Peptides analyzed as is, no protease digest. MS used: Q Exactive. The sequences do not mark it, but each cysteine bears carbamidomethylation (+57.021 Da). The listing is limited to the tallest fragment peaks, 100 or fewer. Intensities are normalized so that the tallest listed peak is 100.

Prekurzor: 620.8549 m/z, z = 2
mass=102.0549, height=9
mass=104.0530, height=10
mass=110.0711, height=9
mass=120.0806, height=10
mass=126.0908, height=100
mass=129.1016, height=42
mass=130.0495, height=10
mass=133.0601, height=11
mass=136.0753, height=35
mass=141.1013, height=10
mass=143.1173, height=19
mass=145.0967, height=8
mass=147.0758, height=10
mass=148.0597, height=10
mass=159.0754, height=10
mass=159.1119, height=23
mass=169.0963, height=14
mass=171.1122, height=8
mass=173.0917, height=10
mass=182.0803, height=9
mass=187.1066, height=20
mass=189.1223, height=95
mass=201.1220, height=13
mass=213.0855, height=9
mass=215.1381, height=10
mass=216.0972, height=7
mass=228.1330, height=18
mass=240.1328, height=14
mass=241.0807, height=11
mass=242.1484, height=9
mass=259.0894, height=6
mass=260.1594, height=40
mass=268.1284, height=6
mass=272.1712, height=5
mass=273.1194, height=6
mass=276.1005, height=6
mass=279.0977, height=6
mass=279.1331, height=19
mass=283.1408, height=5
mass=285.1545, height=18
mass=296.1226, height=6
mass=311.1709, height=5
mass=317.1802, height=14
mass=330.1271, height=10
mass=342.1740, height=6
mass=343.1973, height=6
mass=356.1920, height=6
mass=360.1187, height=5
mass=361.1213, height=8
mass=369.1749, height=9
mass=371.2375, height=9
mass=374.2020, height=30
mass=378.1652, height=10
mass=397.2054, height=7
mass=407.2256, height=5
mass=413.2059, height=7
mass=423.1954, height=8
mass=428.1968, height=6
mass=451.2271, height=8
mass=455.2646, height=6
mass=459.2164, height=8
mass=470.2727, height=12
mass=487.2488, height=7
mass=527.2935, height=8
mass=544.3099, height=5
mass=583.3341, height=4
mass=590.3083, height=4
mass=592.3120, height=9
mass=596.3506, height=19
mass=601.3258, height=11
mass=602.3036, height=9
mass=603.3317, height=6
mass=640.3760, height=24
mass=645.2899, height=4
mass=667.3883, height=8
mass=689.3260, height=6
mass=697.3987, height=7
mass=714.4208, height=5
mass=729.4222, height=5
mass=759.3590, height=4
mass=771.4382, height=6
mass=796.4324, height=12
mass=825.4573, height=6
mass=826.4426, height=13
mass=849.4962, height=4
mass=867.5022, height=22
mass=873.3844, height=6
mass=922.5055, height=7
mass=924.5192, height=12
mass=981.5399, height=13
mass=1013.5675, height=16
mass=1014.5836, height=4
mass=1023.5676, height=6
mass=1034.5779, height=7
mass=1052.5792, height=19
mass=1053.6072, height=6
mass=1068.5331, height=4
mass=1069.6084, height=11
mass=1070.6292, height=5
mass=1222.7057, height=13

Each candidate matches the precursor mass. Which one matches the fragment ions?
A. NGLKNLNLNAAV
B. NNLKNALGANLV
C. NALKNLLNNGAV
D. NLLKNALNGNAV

A, which is NGLKNLNLNAAV. A count of matched b and y ions gives 10 for A, 4 for B, 2 for C and 4 for D.

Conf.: 90%
Marked peaks:
  171.1122 y2-H2O
  189.1223 y2
  242.1484 y3-H2O
  260.1594 y3
  268.1284 b3-NH3
  285.1545 b3
  356.1920 y4-H2O
  374.2020 y4
  470.2727 int(KNLN)
  527.2935 b5
  601.3258 y6
  640.3760 b6
  849.4962 b8-H2O
  867.5022 b8
  981.5399 b9
  1034.5779 b10-H2O
  1052.5792 b10
Probably co-isolated: GAVNVAKGAVQGGL/2 at m/z 620.85, with b3 228.1330, b4 342.1740, y6 544.3099, b8 697.3987, y8 729.4222, y11 1013.5675